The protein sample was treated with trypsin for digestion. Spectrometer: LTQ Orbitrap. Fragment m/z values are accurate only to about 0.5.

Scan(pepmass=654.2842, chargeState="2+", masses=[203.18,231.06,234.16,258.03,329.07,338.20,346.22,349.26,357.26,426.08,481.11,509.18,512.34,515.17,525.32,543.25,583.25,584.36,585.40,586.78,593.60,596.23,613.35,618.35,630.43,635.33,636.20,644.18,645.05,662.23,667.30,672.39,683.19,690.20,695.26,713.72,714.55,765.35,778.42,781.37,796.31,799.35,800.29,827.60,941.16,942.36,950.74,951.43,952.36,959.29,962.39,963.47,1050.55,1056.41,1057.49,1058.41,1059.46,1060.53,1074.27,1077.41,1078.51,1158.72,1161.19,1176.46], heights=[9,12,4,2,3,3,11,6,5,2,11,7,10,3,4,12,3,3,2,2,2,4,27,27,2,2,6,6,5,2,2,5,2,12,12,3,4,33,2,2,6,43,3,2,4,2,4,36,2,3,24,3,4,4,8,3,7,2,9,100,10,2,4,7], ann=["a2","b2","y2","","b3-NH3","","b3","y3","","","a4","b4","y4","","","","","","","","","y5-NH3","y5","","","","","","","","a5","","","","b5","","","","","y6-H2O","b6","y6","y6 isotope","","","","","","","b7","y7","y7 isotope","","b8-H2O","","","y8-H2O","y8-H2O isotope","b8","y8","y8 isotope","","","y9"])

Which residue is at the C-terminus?
The residue is lysine (K).

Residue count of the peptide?
It contains 10 residues.

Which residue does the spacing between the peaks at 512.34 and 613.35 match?
The gap is 101.01, which matches threonine (T), residue mass 101.05.

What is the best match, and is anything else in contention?
1. MVDYWTYDSK | secure, 99%